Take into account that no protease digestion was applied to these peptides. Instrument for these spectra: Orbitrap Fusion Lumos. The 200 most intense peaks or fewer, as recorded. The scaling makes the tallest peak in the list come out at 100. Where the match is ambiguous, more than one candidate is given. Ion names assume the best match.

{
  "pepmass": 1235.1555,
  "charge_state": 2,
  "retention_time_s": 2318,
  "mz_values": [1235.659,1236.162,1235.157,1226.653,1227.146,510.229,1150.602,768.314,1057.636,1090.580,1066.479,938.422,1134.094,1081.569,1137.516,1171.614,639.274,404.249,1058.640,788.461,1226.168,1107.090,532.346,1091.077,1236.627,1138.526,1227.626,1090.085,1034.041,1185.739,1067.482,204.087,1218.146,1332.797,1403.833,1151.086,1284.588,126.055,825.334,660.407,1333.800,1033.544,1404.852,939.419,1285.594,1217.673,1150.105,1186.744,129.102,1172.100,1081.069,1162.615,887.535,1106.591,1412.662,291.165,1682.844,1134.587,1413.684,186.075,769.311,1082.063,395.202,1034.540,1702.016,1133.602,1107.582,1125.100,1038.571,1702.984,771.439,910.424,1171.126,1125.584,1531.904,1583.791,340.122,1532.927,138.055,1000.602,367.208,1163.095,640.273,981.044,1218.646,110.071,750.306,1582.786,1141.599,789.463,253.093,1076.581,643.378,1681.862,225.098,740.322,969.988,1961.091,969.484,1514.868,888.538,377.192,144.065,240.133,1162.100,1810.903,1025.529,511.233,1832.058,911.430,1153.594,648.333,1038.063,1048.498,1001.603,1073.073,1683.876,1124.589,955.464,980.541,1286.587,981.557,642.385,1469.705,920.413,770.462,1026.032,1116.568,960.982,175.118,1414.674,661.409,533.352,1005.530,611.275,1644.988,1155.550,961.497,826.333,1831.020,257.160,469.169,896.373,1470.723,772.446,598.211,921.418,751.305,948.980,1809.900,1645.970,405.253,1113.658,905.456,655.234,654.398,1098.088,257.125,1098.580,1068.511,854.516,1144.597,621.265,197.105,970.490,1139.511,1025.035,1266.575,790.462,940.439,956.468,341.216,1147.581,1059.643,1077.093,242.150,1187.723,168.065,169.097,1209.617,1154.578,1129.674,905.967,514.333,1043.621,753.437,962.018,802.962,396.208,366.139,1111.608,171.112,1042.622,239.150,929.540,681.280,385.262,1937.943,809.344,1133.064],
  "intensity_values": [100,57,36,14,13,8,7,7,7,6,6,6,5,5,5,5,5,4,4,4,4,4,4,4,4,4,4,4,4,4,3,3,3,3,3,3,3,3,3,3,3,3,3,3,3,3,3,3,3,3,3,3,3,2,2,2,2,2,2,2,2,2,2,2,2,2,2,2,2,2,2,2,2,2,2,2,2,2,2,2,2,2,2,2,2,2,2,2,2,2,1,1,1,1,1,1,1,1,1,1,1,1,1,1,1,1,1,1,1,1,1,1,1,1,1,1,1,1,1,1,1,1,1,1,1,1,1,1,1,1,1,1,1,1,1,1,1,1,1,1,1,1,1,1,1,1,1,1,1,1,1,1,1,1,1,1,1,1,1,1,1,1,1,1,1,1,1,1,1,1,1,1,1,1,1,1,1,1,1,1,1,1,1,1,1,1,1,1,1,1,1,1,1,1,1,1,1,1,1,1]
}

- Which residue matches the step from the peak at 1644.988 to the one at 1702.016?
  The step is 57.028; glycine (G) has residue mass 57.021 and matches it.

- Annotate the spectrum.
  291.165 [y3 +SGK] | 404.249 [y4 +L] | 532.346 [y5 +K] | 660.407 [y6 +Q] | 788.461 [y7 +Q] | 887.535 [y8 +V] | 1000.602 [y9 +L] | 1057.636 [y10 +G] | 1185.739 [y11 +K] | 1332.797 [y12 +F] | 1403.833 [y13 +A] | 1531.904 [y14 +Q] | 1644.988 [y15 +L] | 1702.016 [y16 +G] | 1831.020 [y17 +E] | 980.541 [y18 2+ +E] | 1038.063 [y19 2+ +D] | 1106.591 [y20 2+ +H] | 1150.105 [y21 2+ +S] | 171.112 [b2 +GI] | 395.202 [b4 +SH] | 510.229 [b5 +D] | 639.274 [b6 +E] | 768.314 [b7 +E] | 825.334 [b8 +G] | 938.422 [b9 +L] | 1066.479 [b10 +Q] | 1137.516 [b11 +A] | 1284.588 [b12 +F] | 1412.662 [b13 +K] | 1469.705 [b14 +G] | 1582.786 [b15 +L] | 1681.862 [b16 +V] | 1809.900 [b17 +Q] | 905.456 [b17 2+] | 1937.943 [b18 +Q] | 969.484 [b18 2+] | 1033.544 [b19 2+ +K] | 1090.085 [b20 2+ +L] | 1133.602 [b21 2+ +S] | 1162.100 [b22 2+ +G] | 129.102 [y1-H2O] | 514.333 [y5-H2O] | 642.385 [y6-H2O] | 643.378 [y6-NH3] | 770.462 [y7-H2O] | 771.439 [y7-NH3] | 1514.868 [y14-NH3] | 1098.088 [y20-NH3 2+] | 1141.599 [y21-NH3 2+] | 240.133 [b3-H2O] | 377.192 [b4-H2O] | 621.265 [b6-H2O] | 750.306 [b7-H2O] | 920.413 [b9-H2O] | 1266.575 [b12-H2O] | 960.982 [b18-NH3 2+] | 1025.035 [b19-NH3 2+] | 1081.069 [b20-H2O 2+] | 1081.569 [b20-NH3 2+] | 1124.589 [b21-H2O 2+] | 1125.100 [b21-NH3 2+] | 1153.594 [b22-NH3 2+] | 367.208 [a4] | 611.275 [a6] | 740.322 [a7] | 910.424 [a9] | 1226.168 [parent-H2O 2+] | 1226.653 [parent-NH3 2+] | 1235.157 [parent 2+] | 197.105 [SH-CO internal] | 225.098 [SH internal] | 242.150 [LQ internal] | 253.093 [HD internal] | 257.125 [QQ internal] | 257.160 [QK internal] | 340.122 [SHD internal] | 341.216 [LVQ internal] | 469.169 [SHDE internal] | 110.071 [imm. H] | 396.208 [b4 isotope] | 405.253 [y4 isotope] | 511.233 [b5 isotope] | 533.352 [y5 isotope] | 640.273 [b6 isotope] | 661.409 [y6 isotope] | 751.305 [b7-H2O isotope] | 769.311 [b7 isotope] | 772.446 [y7-NH3 isotope] | 789.463 [y7 isotope] | 790.462 [y7 2nd isotope] | 826.333 [b8 isotope] | 888.538 [y8 isotope] | 911.430 [a9 isotope] | 921.418 [b9-H2O isotope] | 939.419 [b9 isotope] | 969.988 [b18 2+ isotope] | 970.490 [b18 2+ 2nd isotope] | 981.044 [y18 2+ isotope] | 1001.603 [y9 isotope] | 1025.529 [b19-NH3 2+ isotope] | 1026.032 [b19-NH3 2+ 2nd isotope] | 1034.041 [b19 2+ isotope] | 1034.540 [b19 2+ 2nd isotope] | 1038.571 [y19 2+ isotope] | 1058.640 [y10 isotope] | 1059.643 [y10 2nd isotope] | 1067.482 [b10 isotope] | 1082.063 [b20-NH3 2+ isotope] | 1090.580 [b20 2+ isotope] | 1091.077 [b20 2+ 2nd isotope] | 1107.090 [y20 2+ isotope] | 1134.094 [b21 2+ isotope] | 1134.587 [b21 2+ 2nd isotope] | 1138.526 [b11 isotope] | 1150.602 [y21 2+ isotope] | 1186.744 [y11 isotope] | 1227.146 [parent-NH3 2+ isotope] | 1235.659 [parent 2+ isotope] | 1236.162 [parent 2+ 2nd isotope] | 1285.594 [b12 isotope] | 1286.587 [b12 2nd isotope] | 1333.800 [y12 isotope] | 1583.791 [b15 isotope] | 1810.903 [b17 isotope]

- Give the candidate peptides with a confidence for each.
  GISHDEEGLQAFKGLVQQKLSGK [very strong]